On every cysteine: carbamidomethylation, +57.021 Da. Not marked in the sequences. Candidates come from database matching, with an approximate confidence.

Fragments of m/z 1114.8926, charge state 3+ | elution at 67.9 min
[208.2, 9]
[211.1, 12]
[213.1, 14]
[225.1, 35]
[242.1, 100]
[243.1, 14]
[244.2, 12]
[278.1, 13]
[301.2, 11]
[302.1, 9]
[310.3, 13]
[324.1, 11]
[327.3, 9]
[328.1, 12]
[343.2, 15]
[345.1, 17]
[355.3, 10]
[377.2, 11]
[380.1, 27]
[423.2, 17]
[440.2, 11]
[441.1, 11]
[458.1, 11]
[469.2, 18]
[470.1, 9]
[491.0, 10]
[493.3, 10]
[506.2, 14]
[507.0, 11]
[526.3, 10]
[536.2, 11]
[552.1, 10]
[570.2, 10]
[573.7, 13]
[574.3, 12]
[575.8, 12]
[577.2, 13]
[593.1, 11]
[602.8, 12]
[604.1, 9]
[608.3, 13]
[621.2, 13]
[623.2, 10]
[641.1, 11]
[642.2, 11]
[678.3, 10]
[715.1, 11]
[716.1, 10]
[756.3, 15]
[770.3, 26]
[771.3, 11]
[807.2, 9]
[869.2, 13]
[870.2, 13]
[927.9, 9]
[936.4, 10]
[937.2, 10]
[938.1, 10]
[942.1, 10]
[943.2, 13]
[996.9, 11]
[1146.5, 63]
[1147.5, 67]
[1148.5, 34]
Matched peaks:
278.1 y2 +MK
377.2 y3 +V
506.2 y4 +E
577.2 y5 +A
678.3 y6 +T
807.2 y7 +E
936.4 y8 +E
1146.5 y10 +PI
242.1 b2 +LQ
343.2 b3 +T
458.1 b4 +D
621.2 b5 +Y
1147.5 b19++
225.1 b2-NH3
440.2 b4-H2O
Putative peptide: LQTDYIDLYQVHWPDPLVPIEETAEVMK, near certain
PTMs: none | Formula: C154H232N34O47S | Calculated mass: 3341.6530 Da | Precursor error: +0.9 ppm | Bond coverage: 13 of 27 | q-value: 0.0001 | Observed mass: 3341.656 Da | Order not shown by the fragments: L1-Q2, I6-V18, M27-K28

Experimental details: Taxonomy: Bacillus subtilis subsp. subtilis NCIB 3610 = ATCC 6051 = DSM 10. Conditions of this sample: strain: NCIB 3610; material: pellicle biofilm cells; time: 32 h. Proteins were digested with trypsin. Fragmentation mode: HCD. Fragment tolerance: 0.5 m/z.